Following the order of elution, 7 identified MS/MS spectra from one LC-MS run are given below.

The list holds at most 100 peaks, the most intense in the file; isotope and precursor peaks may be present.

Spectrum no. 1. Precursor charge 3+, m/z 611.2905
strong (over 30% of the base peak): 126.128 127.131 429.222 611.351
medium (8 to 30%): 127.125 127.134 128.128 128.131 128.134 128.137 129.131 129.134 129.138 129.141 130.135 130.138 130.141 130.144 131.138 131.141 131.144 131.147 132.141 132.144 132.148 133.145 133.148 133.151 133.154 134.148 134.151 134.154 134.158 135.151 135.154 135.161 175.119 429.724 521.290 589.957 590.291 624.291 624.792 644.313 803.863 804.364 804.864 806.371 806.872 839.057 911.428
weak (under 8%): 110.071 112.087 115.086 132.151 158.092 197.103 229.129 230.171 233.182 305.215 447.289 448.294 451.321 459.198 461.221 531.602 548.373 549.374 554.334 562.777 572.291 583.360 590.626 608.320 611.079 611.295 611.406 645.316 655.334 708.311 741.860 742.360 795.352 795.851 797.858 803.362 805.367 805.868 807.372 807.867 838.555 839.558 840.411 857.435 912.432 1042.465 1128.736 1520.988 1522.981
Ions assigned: 175.119 y1+ +R | 708.311 y5+ | 461.221 y7++ +GR | 521.290 b2+ +[+304.2071]-TD | 608.320 b3+ +S | 911.428 b6+ +TSD | 562.777 b8++ +GR | 158.092 y1-NH3+ | 644.313 y5-CH4SO+ | 857.435 y7-CH4SO+ | 429.222 y7-CH4SO++ | 589.957 parent-CH4SO+++ | 112.087 Imm-R-NH3 | 305.215 intact tag | 126.128 tag reporter | 127.125 tag reporter | 127.131 tag reporter | 127.134 tag reporter | 128.128 tag reporter | 128.131 tag reporter | 128.134 tag reporter | 128.137 tag reporter | 129.131 tag reporter | 129.134 tag reporter | 129.138 tag reporter | 129.141 tag reporter | 130.135 tag reporter | 130.138 tag reporter | 130.141 tag reporter | 130.144 tag reporter | 131.138 tag reporter | 131.141 tag reporter | 131.144 tag reporter | 131.147 tag reporter | 132.141 tag reporter | 132.144 tag reporter | 132.148 tag reporter | 132.151 tag reporter | 133.145 tag reporter | 133.148 tag reporter | 133.151 tag reporter | 133.154 tag reporter | 134.148 tag reporter | 134.151 tag reporter | 134.154 tag reporter | 134.158 tag reporter | 135.151 tag reporter | 135.154 tag reporter | 135.161 tag reporter | 429.724 y7-CH4SO++ M+1 | 590.291 parent-CH4SO+++ M+1 | 590.626 parent-CH4SO+++ M+2 | 645.316 y5-CH4SO+ M+1 | 912.432 b6+ M+1
Sequence: [+304.2071]-TDSTSDGRPAW[+31.9898]M[+15.9949]R, probability 0.90
Elemental formula: C68[13C]7H119N21[15N]2O28S

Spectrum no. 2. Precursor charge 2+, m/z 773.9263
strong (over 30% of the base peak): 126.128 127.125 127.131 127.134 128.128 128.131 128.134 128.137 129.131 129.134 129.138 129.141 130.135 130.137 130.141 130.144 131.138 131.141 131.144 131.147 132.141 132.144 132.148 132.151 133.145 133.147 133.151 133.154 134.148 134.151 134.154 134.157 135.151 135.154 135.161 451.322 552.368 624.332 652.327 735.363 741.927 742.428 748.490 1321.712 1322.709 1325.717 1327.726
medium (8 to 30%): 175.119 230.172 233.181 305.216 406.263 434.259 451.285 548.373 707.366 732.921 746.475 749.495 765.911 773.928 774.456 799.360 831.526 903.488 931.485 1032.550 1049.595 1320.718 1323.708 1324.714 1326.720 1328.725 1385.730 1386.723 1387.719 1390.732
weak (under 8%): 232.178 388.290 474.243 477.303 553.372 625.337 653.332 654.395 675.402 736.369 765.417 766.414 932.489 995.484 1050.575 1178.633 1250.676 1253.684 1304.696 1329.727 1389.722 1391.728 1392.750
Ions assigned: 451.322 y1+ +K[+304.2071] | 552.368 y2+ +T | 748.490 y4+ +PV | 434.259 b1+ +[+304.2071]-E | 652.327 b2+ +W[+31.9898] | 799.360 b3+ +M[+15.9949] | 995.484 b5+ +PV | 831.526 y5-CH4SO+ | 1049.595 y6-CH4SO+ | 735.363 b3-CH4SO+ | 931.485 b5-CH4SO+ | 406.263 a1+ | 624.332 a2+ | 741.927 parent-CH4SO++ | 765.417 parent-NH3++ | 773.928 parent++ | 305.216 intact tag | 126.128 tag reporter | 127.125 tag reporter | 127.131 tag reporter | 127.134 tag reporter | 128.128 tag reporter | 128.131 tag reporter | 128.134 tag reporter | 128.137 tag reporter | 129.131 tag reporter | 129.134 tag reporter | 129.138 tag reporter | 129.141 tag reporter | 130.135 tag reporter | 130.137 tag reporter | 130.141 tag reporter | 130.144 tag reporter | 131.138 tag reporter | 131.141 tag reporter | 131.144 tag reporter | 131.147 tag reporter | 132.141 tag reporter | 132.144 tag reporter | 132.148 tag reporter | 132.151 tag reporter | 133.145 tag reporter | 133.147 tag reporter | 133.151 tag reporter | 133.154 tag reporter | 134.148 tag reporter | 134.151 tag reporter | 134.154 tag reporter | 134.157 tag reporter | 135.151 tag reporter | 135.154 tag reporter | 135.161 tag reporter | 553.372 y2+ M+1 | 625.337 a2+ M+1 | 653.332 b2+ M+1 | 736.369 b3-CH4SO+ M+1 | 742.428 parent-CH4SO++ M+1 | 749.495 y4+ M+1 | 932.489 b5-CH4SO+ M+1
Sequence: [+304.2071]-EW[+31.9898]M[+15.9949]PVTK[+304.2071], probability 0.90
Elemental formula: C57[13C]14H113N11[15N]4O20S

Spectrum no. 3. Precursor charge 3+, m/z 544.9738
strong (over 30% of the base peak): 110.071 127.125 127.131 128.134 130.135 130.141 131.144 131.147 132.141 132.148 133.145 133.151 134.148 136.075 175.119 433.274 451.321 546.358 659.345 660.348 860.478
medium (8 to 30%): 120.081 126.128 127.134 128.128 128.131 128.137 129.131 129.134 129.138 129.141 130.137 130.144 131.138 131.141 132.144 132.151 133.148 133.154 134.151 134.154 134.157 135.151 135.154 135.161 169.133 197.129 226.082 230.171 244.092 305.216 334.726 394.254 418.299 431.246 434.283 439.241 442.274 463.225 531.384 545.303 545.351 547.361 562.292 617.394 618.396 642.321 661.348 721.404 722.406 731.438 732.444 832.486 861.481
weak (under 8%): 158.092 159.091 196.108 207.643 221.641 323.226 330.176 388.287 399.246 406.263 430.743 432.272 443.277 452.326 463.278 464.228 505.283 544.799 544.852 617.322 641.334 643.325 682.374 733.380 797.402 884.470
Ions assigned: 175.119 y1+ +R | 463.225 y4+ +SSN | 562.292 y5+ +V | 659.345 y6+ +P | 330.176 y6++ | 433.274 b1+ +[+304.2071]-Q | 617.394 b3+ +IA | 731.438 b4+ +N | 860.478 b5+ +E | 158.092 y1-NH3+ | 641.334 y6-H2O+ | 642.321 y6-NH3+ | 832.486 a5+ | 305.216 intact tag | 126.128 tag reporter | 127.125 tag reporter | 127.131 tag reporter | 127.134 tag reporter | 128.128 tag reporter | 128.131 tag reporter | 128.134 tag reporter | 128.137 tag reporter | 129.131 tag reporter | 129.134 tag reporter | 129.138 tag reporter | 129.141 tag reporter | 130.135 tag reporter | 130.137 tag reporter | 130.141 tag reporter | 130.144 tag reporter | 131.138 tag reporter | 131.141 tag reporter | 131.144 tag reporter | 131.147 tag reporter | 132.141 tag reporter | 132.144 tag reporter | 132.148 tag reporter | 132.151 tag reporter | 133.145 tag reporter | 133.148 tag reporter | 133.151 tag reporter | 133.154 tag reporter | 134.148 tag reporter | 134.151 tag reporter | 134.154 tag reporter | 134.157 tag reporter | 135.151 tag reporter | 135.154 tag reporter | 135.161 tag reporter | 464.228 y4+ M+1 | 618.396 b3+ M+1 | 643.325 y6-NH3+ M+1 | 660.348 y6+ M+1 | 661.348 y6+ M+2 | 732.444 b4+ M+1 | 861.481 b5+ M+1
Sequence: [+304.2071]-QIANEIPVSSNR selected as M+1, probability 0.99
Elemental formula: C63[13C]7H119N19[15N]2O23

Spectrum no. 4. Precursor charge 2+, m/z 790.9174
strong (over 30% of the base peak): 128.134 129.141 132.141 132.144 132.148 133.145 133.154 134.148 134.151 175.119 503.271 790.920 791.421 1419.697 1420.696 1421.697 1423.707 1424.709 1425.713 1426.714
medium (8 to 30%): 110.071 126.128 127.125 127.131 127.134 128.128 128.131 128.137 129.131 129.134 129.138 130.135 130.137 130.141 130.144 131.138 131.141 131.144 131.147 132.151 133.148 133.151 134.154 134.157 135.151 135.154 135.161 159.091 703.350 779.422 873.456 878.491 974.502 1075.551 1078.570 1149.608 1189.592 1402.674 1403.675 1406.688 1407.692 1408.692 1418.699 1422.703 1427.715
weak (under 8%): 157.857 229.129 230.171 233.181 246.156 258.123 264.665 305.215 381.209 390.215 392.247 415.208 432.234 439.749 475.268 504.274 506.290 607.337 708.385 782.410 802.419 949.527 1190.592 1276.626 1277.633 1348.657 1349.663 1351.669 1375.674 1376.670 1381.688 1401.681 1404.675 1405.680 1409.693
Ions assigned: 175.119 y1+ +R | 246.156 y2+ +A | 432.234 y3+ +W | 503.271 y4+ +A | 703.350 y6+ +AE | 802.419 y7+ +V | 873.456 y8+ +A | 974.502 y9+ +T | 1075.551 y10+ +T | 1189.592 y11+ +N | 392.247 b1+ +[+304.2071]-S | 506.290 b2+ +N | 607.337 b3+ +T | 708.385 b4+ +T | 779.422 b5+ +A | 878.491 b6+ +V | 949.527 b7+ +A | 1078.570 b8+ +E | 1149.608 b9+ +A | 229.129 y2-NH3+ | 415.208 y3-NH3+ | 782.410 parent-NH3++ | 790.920 parent++ | 159.091 Imm-W | 305.215 intact tag | 126.128 tag reporter | 127.125 tag reporter | 127.131 tag reporter | 127.134 tag reporter | 128.128 tag reporter | 128.131 tag reporter | 128.134 tag reporter | 128.137 tag reporter | 129.131 tag reporter | 129.134 tag reporter | 129.138 tag reporter | 129.141 tag reporter | 130.135 tag reporter | 130.137 tag reporter | 130.141 tag reporter | 130.144 tag reporter | 131.138 tag reporter | 131.141 tag reporter | 131.144 tag reporter | 131.147 tag reporter | 132.141 tag reporter | 132.144 tag reporter | 132.148 tag reporter | 132.151 tag reporter | 133.145 tag reporter | 133.148 tag reporter | 133.151 tag reporter | 133.154 tag reporter | 134.148 tag reporter | 134.151 tag reporter | 134.154 tag reporter | 134.157 tag reporter | 135.151 tag reporter | 135.154 tag reporter | 135.161 tag reporter | 504.274 y4+ M+1 | 791.421 parent++ M+1 | 1190.592 y11+ M+1
Sequence: [+304.2071]-SNTTAVAEAWAR, probability 0.90
Elemental formula: C62[13C]7H110N18[15N]2O22

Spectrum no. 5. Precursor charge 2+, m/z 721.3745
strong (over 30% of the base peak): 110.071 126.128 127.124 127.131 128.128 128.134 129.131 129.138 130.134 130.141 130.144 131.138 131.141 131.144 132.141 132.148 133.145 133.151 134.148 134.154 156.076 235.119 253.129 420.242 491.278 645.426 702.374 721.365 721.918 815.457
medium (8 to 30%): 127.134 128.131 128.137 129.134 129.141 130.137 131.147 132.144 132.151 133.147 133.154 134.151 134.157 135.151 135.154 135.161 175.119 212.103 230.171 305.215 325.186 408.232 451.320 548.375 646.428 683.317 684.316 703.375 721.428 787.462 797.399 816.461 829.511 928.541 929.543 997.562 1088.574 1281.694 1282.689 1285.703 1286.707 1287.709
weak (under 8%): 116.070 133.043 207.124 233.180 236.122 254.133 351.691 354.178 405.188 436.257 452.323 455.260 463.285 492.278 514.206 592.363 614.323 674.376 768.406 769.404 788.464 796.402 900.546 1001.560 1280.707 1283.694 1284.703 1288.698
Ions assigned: 156.076 y1+ +H | 253.129 y2+ +P | 354.178 y3+ +T | 514.206 y4+ +C[+57.0215] | 420.242 b1+ +[+304.2071]-D | 491.278 b2+ +A | 702.374 b4+ +PN | 815.457 b5+ +L | 928.541 b6+ +I | 1088.574 b7+ +C[+57.0215] | 235.119 y2-H2O+ | 463.285 a2+ | 674.376 a4+ | 787.462 a5+ | 900.546 a6+ | 212.103 int(PN) | 325.186 int(PNL) | 110.071 Imm-H | 133.043 Imm-C(cam) | 305.215 intact tag | 126.128 tag reporter | 127.124 tag reporter | 127.131 tag reporter | 127.134 tag reporter | 128.128 tag reporter | 128.131 tag reporter | 128.134 tag reporter | 128.137 tag reporter | 129.131 tag reporter | 129.134 tag reporter | 129.138 tag reporter | 129.141 tag reporter | 130.134 tag reporter | 130.137 tag reporter | 130.141 tag reporter | 130.144 tag reporter | 131.138 tag reporter | 131.141 tag reporter | 131.144 tag reporter | 131.147 tag reporter | 132.141 tag reporter | 132.144 tag reporter | 132.148 tag reporter | 132.151 tag reporter | 133.145 tag reporter | 133.147 tag reporter | 133.151 tag reporter | 133.154 tag reporter | 134.148 tag reporter | 134.151 tag reporter | 134.154 tag reporter | 134.157 tag reporter | 135.151 tag reporter | 135.154 tag reporter | 135.161 tag reporter | 236.122 y2-H2O+ M+1 | 254.133 y2+ M+1 | 492.278 b2+ M+1 | 703.375 b4+ M+1 | 788.464 a5+ M+1 | 816.461 b5+ M+1 | 929.543 b6+ M+1
Sequence: [+304.2071]-DAPNLIC[+57.0215]TPH, probability 0.99
Elemental formula: C56[13C]7H101N15[15N]2O19S

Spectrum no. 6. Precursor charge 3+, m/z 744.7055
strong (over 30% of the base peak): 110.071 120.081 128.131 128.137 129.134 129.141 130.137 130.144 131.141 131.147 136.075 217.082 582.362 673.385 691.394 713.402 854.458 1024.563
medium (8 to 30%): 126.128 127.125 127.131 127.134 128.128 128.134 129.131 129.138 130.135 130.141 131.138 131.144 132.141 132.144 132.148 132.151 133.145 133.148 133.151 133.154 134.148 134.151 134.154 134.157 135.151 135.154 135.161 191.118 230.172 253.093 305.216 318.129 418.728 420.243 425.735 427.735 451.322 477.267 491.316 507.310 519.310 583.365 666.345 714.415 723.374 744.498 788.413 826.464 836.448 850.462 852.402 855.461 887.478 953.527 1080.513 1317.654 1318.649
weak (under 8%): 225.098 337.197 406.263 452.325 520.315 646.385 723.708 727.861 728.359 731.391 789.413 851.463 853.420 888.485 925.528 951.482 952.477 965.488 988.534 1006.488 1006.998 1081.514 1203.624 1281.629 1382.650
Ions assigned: 451.322 y1+ +K[+304.2071] | 582.362 y2+ +M | 713.402 y3+ +M | 850.462 y4+ +H | 425.735 y4++ | 965.488 y5+ +D | 1080.513 y6+ +D | 420.243 b1+ +[+304.2071]-D | 519.310 b2+ +V | 666.345 b3+ +M[+15.9949] | 852.402 b5+ +EG | 951.482 b6+ +V | 731.391 b4-CH4SO+ | 788.413 b5-CH4SO+ | 887.478 b6-CH4SO+ | 988.534 b7-CH4SO+ | 1317.654 b10-CH4SO+ | 491.316 a2+ | 110.071 Imm-H | 305.216 intact tag | 126.128 tag reporter | 127.125 tag reporter | 127.131 tag reporter | 127.134 tag reporter | 128.128 tag reporter | 128.131 tag reporter | 128.134 tag reporter | 128.137 tag reporter | 129.131 tag reporter | 129.134 tag reporter | 129.138 tag reporter | 129.141 tag reporter | 130.135 tag reporter | 130.137 tag reporter | 130.141 tag reporter | 130.144 tag reporter | 131.138 tag reporter | 131.141 tag reporter | 131.144 tag reporter | 131.147 tag reporter | 132.141 tag reporter | 132.144 tag reporter | 132.148 tag reporter | 132.151 tag reporter | 133.145 tag reporter | 133.148 tag reporter | 133.151 tag reporter | 133.154 tag reporter | 134.148 tag reporter | 134.151 tag reporter | 134.154 tag reporter | 134.157 tag reporter | 135.151 tag reporter | 135.154 tag reporter | 135.161 tag reporter | 452.325 y1+ M+1 | 520.315 b2+ M+1 | 583.365 y2+ M+1 | 789.413 b5-CH4SO+ M+1 | 851.463 y4+ M+1 | 888.485 b6-CH4SO+ M+1 | 1081.514 y6+ M+1 | 1318.649 b10-CH4SO+ M+1
Sequence: [+304.2071]-DVM[+15.9949]EGVTVDDHMMK[+304.2071] selected as M+1, probability 0.99
Elemental formula: C81[13C]14H157N19[15N]4O31S3

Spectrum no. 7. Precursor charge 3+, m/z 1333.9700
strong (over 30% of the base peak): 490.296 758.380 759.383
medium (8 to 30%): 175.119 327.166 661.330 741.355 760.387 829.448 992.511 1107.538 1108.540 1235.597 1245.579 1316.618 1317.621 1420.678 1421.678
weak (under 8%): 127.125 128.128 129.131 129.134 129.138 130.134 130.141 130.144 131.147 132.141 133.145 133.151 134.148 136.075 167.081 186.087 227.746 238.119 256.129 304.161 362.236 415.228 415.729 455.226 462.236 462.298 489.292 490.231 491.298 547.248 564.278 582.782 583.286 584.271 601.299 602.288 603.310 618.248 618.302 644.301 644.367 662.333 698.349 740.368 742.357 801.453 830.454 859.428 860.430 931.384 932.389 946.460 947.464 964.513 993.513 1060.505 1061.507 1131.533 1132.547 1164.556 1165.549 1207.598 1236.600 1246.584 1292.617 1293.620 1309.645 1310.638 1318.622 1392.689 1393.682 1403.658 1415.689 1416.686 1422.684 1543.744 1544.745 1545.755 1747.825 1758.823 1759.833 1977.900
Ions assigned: 175.119 y1+ +R | 304.161 y2+ +E | 564.278 y4+ +PY | 661.330 y5+ +P | 758.380 y6+ +P | 859.428 y7+ +T | 946.460 y8+ +S | 1060.505 y9+ +N | 1131.533 y10+ +A | 1245.579 y11+ +N | 1316.618 y12+ +A | 1415.689 y13+ +V | 1543.744 y15+ +GA | 1758.823 y17+ +SQ | 362.236 b1+ +[+304.2071]-G | 490.296 b2+ +Q | 644.367 b4+ +PG | 829.448 b6+ +NA | 992.511 b7+ +Y | 1107.538 b8+ +D | 1164.556 b9+ +G | 1235.597 b10+ +A | 1292.617 b11+ +G | 1420.678 b12+ +Q | 547.248 y4-NH3+ | 644.301 y5-NH3+ | 740.368 y6-H2O+ | 741.355 y6-NH3+ | 1403.658 b12-NH3+ | 462.298 a2+ | 801.453 a6+ | 964.513 a7+ | 1207.598 a10+ | 1392.689 a12+ | 186.087 int(NA) | 238.119 int(PSA-H2O) | 256.129 int(PSA) | 327.166 int(PSAA) | 455.226 int(PPPY) | 490.231 int(PSAAY) | 584.271 int(PPPYE) | 603.310 int(PSAAYL) | 618.248 int(PGNAYD) | 136.075 Imm-Y | 127.125 tag reporter | 128.128 tag reporter | 129.131 tag reporter | 129.134 tag reporter | 129.138 tag reporter | 130.134 tag reporter | 130.141 tag reporter | 130.144 tag reporter | 131.147 tag reporter | 132.141 tag reporter | 133.145 tag reporter | 133.151 tag reporter | 134.148 tag reporter | 491.298 b2+ M+1 | 662.333 y5+ M+1 | 742.357 y6-NH3+ M+1 | 759.383 y6+ M+1 | 760.387 y6+ M+2 | 830.454 b6+ M+1 | 860.430 y7+ M+1 | 947.464 y8+ M+1 | 993.513 b7+ M+1 | 1061.507 y9+ M+1 | 1108.540 b8+ M+1 | 1165.549 b9+ M+1 | 1236.600 b10+ M+1 | 1246.584 y11+ M+1 | 1293.620 b11+ M+1 | 1317.621 y12+ M+1 | 1318.622 y12+ M+2 | 1393.682 a12+ M+1 | 1416.686 y13+ M+1 | 1421.678 b12+ M+1 | 1422.684 b12+ M+2 | 1544.745 y15+ M+1 | 1545.755 y15+ M+2 | 1759.833 y17+ M+1
Sequence: [+304.2071]-GQPGNAYDGAGQPSAAYLSMSQGAVANANSTPPPYER selected as M+1, probability 0.99
Elemental formula: C165[13C]7H261N47[15N]2O59S

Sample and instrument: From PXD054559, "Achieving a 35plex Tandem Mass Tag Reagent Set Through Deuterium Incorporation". Sampled organism(s): Homo sapiens. Recorded for this sample: material: cells. Digest: trypsin. Note that fragmentation was by HCD.